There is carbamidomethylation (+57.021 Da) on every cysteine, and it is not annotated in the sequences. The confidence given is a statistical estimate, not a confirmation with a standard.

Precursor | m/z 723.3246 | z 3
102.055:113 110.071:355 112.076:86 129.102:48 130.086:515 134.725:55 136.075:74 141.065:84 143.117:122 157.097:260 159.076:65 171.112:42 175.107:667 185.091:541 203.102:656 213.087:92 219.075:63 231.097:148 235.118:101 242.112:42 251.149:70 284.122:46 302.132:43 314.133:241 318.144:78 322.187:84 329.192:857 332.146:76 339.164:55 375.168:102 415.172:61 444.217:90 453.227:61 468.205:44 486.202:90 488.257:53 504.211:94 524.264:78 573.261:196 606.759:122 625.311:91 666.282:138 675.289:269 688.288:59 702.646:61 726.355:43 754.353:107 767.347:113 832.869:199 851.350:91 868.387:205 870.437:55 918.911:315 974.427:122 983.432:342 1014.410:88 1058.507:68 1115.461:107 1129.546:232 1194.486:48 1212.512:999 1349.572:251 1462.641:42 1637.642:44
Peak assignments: 329.192 is y3 +GPR, 444.217 is y4 +N(deam), 573.261 is y5 +E, 688.288 is y6 +D, 851.350 is y7 +Y, 1014.410 is y8 +Y, 1115.461 is y9 +T, 1212.512 is y10 +P, 606.759 is y10++, 1349.572 is y11 +H, 675.289 is y11++, 1462.641 is y12 +I, 767.347 is y13++ +A, 832.869 is y14++ +M, 868.387 is y15++ +A, 918.911 is y16++ +T, 983.432 is y17++ +E, 203.102 is b2 +TT, 332.146 is b3 +E, 666.282 is y11-H2O++, 974.427 is y17-H2O++, 185.091 is b2-H2O, 314.133 is b3-H2O, 175.107 is a2, 213.087 is internal-TE-H2O, 231.097 is internal-TE, 235.118 is internal-HP, 251.149 is internal-IH, 284.122 is internal-ETA-H2O, 302.132 is internal-ETA, 322.187 is internal-AIH, 375.168 is internal-TAMA, 453.227 is internal-MAIH, 102.055 is imm E, 110.071 is imm H, 136.075 is imm Y
Peptide matches:
1) TTETAMAIHPTYYDEN(deam)GPR | firm, 99%
Elemental formula: C93H138N24O34S
Theoretical neutral mass: 2166.9528 Da
Matched intensity: 75%
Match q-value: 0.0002
Order not fixed by the main ion series: G17-R19

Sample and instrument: Taxon: Marchantia polymorpha. Recorded for this sample: run type: fraction series; material: thallus with rhizoids; pooled conditions: Tak-1, Tak-2, Mpfer-1, Mpmri-1; extract: strong cation exchange fractionation; fraction: SCX fraction 7. The proteins were cleaved with trypsin. Acquisition details: instrument Q Exactive Plus, fragmentation HCD.